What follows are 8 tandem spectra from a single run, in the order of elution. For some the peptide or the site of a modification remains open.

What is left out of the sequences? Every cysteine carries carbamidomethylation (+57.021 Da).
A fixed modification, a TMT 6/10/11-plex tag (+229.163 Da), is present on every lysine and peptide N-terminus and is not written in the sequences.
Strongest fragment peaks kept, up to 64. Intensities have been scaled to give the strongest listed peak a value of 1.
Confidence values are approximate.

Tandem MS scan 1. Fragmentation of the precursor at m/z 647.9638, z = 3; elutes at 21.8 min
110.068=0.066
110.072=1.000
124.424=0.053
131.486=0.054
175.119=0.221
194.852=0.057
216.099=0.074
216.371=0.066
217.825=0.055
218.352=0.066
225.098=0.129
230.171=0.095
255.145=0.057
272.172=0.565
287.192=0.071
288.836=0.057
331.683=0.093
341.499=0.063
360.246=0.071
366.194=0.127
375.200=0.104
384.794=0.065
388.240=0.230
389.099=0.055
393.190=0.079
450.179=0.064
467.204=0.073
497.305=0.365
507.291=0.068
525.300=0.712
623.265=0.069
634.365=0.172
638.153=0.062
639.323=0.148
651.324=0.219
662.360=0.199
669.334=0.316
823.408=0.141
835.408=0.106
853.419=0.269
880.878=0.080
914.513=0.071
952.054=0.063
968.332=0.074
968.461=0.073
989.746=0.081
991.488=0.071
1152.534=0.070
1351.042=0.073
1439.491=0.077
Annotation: 110.072 imm(H), 175.119 y1, 216.099 int. SQ, 225.098 int. HS, 230.171 tag ion, 255.145 y2-NH3, 272.172 y2, 287.192 b1, 331.683 b4(2+), 360.246 a2, 366.194 b5-H2O(2+), 375.200 b5(2+), 388.240 b2, 467.204 int. HSQN, 497.305 a3, 507.291 b3-H2O, 525.300 b3, 634.365 a4, 662.360 b4, 669.334 y7-H3PO4, 835.408 b15-H3PO4(2+), 853.419 y9-H3PO4, 991.488 b7
Proposed peptides:
#1 GTHHSQNPSPGSSS(+79.97)PR [85%]
#2 GTHHSQNPSPGS(+79.97)SSPR [5%]
#3 GTHHSQNPSPGSS(+79.97)SPR [5%]
Localization is not certain.
PTMs: phosphorylation on S14 | Share of listed intensity explained: 71% | Measured neutral mass: 1940.870 Da | Residues whose order the peaks leave open: Q6-N7, P8-S14

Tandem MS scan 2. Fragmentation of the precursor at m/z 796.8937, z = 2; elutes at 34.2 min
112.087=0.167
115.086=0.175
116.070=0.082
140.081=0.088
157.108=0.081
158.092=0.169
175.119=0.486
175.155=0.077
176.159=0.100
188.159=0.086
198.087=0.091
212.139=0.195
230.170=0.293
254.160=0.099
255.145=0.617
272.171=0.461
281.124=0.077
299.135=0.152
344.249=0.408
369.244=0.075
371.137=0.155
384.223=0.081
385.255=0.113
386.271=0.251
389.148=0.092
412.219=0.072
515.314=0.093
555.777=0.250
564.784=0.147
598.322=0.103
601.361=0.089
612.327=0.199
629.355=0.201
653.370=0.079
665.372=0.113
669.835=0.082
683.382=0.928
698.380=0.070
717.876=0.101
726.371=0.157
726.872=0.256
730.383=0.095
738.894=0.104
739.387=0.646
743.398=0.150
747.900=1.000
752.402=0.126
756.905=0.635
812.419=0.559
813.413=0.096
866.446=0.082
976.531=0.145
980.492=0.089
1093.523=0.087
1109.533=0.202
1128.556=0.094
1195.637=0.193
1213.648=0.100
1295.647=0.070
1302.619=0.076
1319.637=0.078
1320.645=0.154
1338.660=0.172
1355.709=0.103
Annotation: 112.087 imm(R-NH3), 157.108 y1-H2O, 158.092 y1-NH3, 175.119 y1, 230.170 tag ion, 254.160 y2-H2O, 255.145 y2-NH3, 272.171 y2, 281.124 int. PSN-H2O, 299.135 int. PSN, 385.255 y3, 386.271 b1, 412.219 int. PSNL, 515.314 b2, 555.777 b8-H3PO4(2+), 601.361 a3, 612.327 b3-NH3, 629.355 b3, 665.372 y6-H2O, 683.382 y6, 726.371 b4-NH3, 743.398 b4, 747.900 precursor-H3PO4(2+), 752.402 y7-H3PO4, 812.419 b5-H3PO4, 866.446 y8-H3PO4, 980.492 y9-H3PO4, 1109.533 y10-H3PO4
Proposed peptides:
#1 RENNS(+79.97)PSNLPR [98%]
PTMs: phosphorylation on S5 | Share of listed intensity explained: 57% | Measured neutral mass: 1591.773 Da | Residues whose order the peaks leave open: P6-N8

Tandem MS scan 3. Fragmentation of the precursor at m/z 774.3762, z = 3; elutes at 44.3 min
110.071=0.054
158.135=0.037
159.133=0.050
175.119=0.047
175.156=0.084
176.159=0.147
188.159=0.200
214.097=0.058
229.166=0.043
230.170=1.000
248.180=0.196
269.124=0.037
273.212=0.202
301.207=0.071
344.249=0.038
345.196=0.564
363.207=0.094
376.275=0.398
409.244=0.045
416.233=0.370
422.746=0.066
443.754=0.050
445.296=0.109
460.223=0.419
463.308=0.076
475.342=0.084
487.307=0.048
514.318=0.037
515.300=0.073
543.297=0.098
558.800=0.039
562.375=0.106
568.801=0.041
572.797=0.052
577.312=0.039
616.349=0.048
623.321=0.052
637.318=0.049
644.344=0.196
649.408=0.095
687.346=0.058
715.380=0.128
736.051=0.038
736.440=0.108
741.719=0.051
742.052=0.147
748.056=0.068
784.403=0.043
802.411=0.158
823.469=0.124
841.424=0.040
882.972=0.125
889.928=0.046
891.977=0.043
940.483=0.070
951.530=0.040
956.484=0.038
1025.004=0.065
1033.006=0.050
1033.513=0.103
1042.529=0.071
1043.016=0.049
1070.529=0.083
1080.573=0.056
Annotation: 230.170 tag ion, 269.124 int. PGN, 273.212 a1, 301.207 b1, 376.275 y1, 416.233 b2, 422.746 y5-H3PO4(2+), 445.296 y2-H3PO4, 487.307 a3, 515.300 b3, 577.312 y8-H3PO4(2+), 616.349 a4, 644.344 b4, 715.380 b5, 741.719 precursor-H3PO4(3+), 784.403 b6-H2O, 802.411 b6, 889.928 b15(2+), 956.484 b8, 1042.529 a9, 1070.529 b9
Proposed peptides:
#1 ADVEASPGNPPDRQN(+0.98)S(+79.97)K [55%]
#2 ADVEASPGNPPDRQ(+0.98)NS(+79.97)K [35%]
Measured neutral mass: 2320.107 Da

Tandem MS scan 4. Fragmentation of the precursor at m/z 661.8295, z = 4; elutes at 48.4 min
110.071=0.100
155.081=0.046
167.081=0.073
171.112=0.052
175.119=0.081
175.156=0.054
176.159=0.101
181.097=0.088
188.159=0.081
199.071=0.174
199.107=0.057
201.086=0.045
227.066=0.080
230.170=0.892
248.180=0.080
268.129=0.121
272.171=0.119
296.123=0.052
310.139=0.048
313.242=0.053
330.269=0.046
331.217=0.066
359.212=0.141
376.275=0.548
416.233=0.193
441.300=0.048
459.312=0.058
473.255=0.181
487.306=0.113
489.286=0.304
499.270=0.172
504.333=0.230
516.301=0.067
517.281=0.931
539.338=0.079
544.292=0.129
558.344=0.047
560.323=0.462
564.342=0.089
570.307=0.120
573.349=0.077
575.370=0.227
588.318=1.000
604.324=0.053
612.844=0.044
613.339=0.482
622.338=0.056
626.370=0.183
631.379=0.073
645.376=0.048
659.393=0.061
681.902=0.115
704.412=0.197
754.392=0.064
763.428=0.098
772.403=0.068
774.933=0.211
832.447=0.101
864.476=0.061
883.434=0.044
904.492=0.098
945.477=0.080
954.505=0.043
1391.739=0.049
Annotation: 201.086 int. AE, 230.170 tag ion, 331.217 a1, 359.212 b1, 376.275 y1, 416.233 b2, 441.300 int. TK-H2O, 459.312 int. TK, 487.306 y2-NH3, 489.286 a3, 499.270 b3-H2O, 504.333 y2, 517.281 b3, 558.344 y3-NH3, 560.323 a4, 570.307 b4-H2O, 575.370 y3, 588.318 b4, 631.379 y7(2+), 645.376 int. GETK, 659.393 int. ETKA, 681.902 y8(2+), 704.412 y4, 754.392 b6-H3PO4, 774.933 y10(2+), 832.447 y11(2+), 883.434 b7-H3PO4, 904.492 y6
Proposed peptides:
#1 EGTAPS(+79.97)EN(+0.98)GETKAEEAQK [85%]
PTMs: phosphorylation on S6 and deamidation on N8 | Share of listed intensity explained: 66% | Measured neutral mass: 2643.289 Da | Residues whose order the peaks leave open: P5-E7, G9-E10, A13-E14

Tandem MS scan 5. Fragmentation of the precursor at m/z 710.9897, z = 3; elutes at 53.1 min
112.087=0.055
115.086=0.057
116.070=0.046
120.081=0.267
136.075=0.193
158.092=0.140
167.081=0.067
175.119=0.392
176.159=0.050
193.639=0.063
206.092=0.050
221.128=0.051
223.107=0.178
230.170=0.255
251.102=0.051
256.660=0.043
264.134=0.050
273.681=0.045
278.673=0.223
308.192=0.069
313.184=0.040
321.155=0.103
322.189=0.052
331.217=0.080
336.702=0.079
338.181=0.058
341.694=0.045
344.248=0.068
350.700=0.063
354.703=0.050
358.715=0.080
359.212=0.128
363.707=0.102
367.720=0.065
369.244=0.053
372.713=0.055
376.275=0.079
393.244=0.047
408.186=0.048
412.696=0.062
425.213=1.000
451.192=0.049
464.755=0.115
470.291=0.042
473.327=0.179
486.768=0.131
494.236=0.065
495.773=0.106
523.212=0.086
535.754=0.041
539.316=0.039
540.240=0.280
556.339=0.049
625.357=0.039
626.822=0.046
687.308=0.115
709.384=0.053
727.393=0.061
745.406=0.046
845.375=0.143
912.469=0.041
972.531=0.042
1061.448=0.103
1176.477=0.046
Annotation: 112.087 imm(R-NH3), 120.081 imm(F), 136.075 imm(Y), 158.092 y1-NH3, 175.119 y1, 193.639 b1(2+), 223.107 int. SY-CO, 230.170 tag ion, 251.102 int. SY, 278.673 b3-H2O(2+), 321.155 y2-NH3, 322.189 b4-H2O(2+), 338.181 y2, 372.713 b5-H2O(2+), 408.186 y3-NH3, 425.213 y3, 470.291 b2-NH3, 486.768 b7-H2O(2+), 495.773 b7(2+), 523.212 y4-NH3, 540.240 y4, 556.339 b3-H2O, 687.308 y5, 745.406 b5-NH3, 845.375 y7, 972.531 b7-H2O
Proposed peptides:
#1 RTSSTLDS(+79.97)EGTFN(+0.98)SYR [65%]
Measured neutral mass: 2129.947 Da

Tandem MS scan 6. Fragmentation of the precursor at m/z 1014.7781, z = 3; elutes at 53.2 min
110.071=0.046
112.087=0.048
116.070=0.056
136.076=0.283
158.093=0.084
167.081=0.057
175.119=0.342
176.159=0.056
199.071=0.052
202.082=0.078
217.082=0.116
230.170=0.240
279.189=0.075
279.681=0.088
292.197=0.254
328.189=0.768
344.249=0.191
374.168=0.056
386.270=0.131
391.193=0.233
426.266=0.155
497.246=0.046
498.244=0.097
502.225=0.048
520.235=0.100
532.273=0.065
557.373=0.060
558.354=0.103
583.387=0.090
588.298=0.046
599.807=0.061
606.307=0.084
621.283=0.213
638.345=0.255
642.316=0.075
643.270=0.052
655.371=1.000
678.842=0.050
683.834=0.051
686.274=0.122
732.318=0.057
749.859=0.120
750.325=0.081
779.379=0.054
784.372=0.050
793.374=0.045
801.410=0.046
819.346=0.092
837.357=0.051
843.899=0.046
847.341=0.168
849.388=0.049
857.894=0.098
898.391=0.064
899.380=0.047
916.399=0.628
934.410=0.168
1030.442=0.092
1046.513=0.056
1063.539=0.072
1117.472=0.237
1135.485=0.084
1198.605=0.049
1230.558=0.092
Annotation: 112.087 imm(R-NH3), 136.076 imm(Y), 158.093 y1-NH3, 175.119 y1, 199.071 int. SE-H2O, 202.082 int. NS, 217.082 int. SE, 230.170 tag ion, 328.189 b4(2+), 374.168 y3-NH3, 386.270 b1, 391.193 y3, 426.266 b2-NH3, 502.225 y4-H2O, 520.235 y4, 621.283 y5, 638.345 b4-NH3, 655.371 b4, 732.318 y6-H2O, 750.325 y6, 819.346 y7-H2O, 837.357 y7, 916.399 y8-H2O, 934.410 y8, 1030.442 y9-H2O, 1117.472 y10-H2O, 1135.485 y10, 1230.558 y11-H2O
Proposed peptides:
#1 RGPN(+0.98)Y(+79.97)TSGYGTNSELSNPSETESER [80%]
#2 RGPNYTSGYGTNSELSNPS(+79.97)ETESER selected as M+1 [5%]
Measured neutral mass: 3041.312 Da

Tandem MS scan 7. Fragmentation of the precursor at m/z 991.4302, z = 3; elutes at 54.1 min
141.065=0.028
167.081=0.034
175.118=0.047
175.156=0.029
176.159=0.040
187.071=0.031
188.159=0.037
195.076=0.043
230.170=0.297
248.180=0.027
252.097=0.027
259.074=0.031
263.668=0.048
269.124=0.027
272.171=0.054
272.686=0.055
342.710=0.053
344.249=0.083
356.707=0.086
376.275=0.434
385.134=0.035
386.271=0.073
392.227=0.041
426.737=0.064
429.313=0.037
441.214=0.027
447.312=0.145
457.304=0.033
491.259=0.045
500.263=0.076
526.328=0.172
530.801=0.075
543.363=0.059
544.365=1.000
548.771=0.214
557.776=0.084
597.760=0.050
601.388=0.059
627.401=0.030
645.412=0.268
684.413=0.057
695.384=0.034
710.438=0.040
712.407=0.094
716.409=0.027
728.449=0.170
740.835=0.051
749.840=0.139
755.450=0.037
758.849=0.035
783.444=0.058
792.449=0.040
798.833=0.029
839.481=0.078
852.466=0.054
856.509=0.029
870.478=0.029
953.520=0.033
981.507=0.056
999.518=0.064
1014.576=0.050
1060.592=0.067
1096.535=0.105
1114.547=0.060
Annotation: 187.071 int. GE, 230.170 tag ion, 263.668 b3-H3PO4(2+), 272.686 y3(2+), 356.707 b4-H3PO4(2+), 376.275 y1, 386.271 b1, 392.227 b5-H3PO4(2+), 429.313 a2, 441.214 b5(2+), 447.312 y2, 457.304 b2, 500.263 b7-H3PO4(2+), 526.328 b3-H3PO4, 544.365 y3, 557.776 b8-H3PO4(2+), 597.760 b8-H2O(2+), 627.401 y4-H2O, 645.412 y4, 712.407 b4-H3PO4, 728.449 y5-CH4SO, 758.849 b12-H3PO4(2+), 783.444 b5-H3PO4, 792.449 y5, 798.833 b12-H2O(2+), 856.509 y6-CH4SO, 870.478 b6-H3PO4, 999.518 b7-H3PO4, 1114.547 b8-H3PO4
Proposed peptides:
#1 RAS(+79.97)WASEN(+0.98)GETDAEGT(+79.97)QM(+15.99)TPAK [90%]
PTMs: phosphorylation on S3, deamidation on N8, phosphorylation on T16 and oxidation on M18 | Share of listed intensity explained: 65% | Measured neutral mass: 2971.269 Da | Residues whose order the peaks leave open: S3-A5, S6-Q17

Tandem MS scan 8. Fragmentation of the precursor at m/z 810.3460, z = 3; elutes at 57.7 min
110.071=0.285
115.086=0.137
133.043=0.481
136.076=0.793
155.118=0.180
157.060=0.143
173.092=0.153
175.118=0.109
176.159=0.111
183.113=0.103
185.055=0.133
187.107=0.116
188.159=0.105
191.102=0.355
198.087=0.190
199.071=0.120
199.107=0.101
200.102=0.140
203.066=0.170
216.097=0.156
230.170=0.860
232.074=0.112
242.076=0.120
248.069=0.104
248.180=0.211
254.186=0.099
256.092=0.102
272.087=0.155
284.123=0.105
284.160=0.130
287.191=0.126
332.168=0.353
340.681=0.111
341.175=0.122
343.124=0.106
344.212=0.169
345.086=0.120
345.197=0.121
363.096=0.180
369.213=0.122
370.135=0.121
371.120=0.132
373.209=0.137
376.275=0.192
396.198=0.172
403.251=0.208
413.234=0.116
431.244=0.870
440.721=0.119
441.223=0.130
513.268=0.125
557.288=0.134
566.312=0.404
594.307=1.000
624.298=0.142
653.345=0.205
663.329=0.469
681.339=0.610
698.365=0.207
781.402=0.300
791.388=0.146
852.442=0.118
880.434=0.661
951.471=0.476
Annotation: 133.043 imm(C(cam)), 136.076 imm(Y), 173.092 y2-H2O, 185.055 int. SD-H2O, 191.102 y2, 198.087 int. SQ-H2O, 200.102 int. QA, 203.066 int. SD, 216.097 int. SQ, 230.170 tag ion, 232.074 int. AC, 248.069 int. CS, 287.191 b1, 344.212 b2, 345.086 int. CSD-H2O, 363.096 int. CSD, 373.209 y4-H3PO4, 403.251 a3, 413.234 b3-H2O, 431.244 b3, 566.312 a4, 594.307 b4, 653.345 a5, 663.329 b5-H2O, 681.339 b5, 791.388 b6-H2O, 852.442 a7, 880.434 b7, 951.471 b8
Proposed peptides:
#1 GGSYSQAACSDSAQGSDVS(+79.97)LTA selected as M+1 [50%]
#2 GGSYSQAACSDS(+79.97)AQGSDVSLTA selected as M+1 [15%]
#3 GGSYSQAACSDSAQGS(+79.97)DVSLTA selected as M+1 [15%]
#4 GGSYSQAACS(+79.97)DSAQGSDVSLTA selected as M+1 [10%]
Localization is not certain.
Measured neutral mass: 2428.016 Da (M+1 peak)

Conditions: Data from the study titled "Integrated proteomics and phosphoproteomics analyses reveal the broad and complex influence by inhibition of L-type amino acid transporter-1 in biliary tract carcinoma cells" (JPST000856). The sample analysed here came from Homo sapiens. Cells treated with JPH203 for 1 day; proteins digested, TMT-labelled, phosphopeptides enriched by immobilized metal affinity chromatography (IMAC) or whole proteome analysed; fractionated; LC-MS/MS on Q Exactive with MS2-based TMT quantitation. Sample conditions: strain: KKU-100; material: biliary tract cancer cells; extract: IMAC phosphopeptide enrichment. The digestion used trypsin. The experiment used Q Exactive as its mass spectrometer.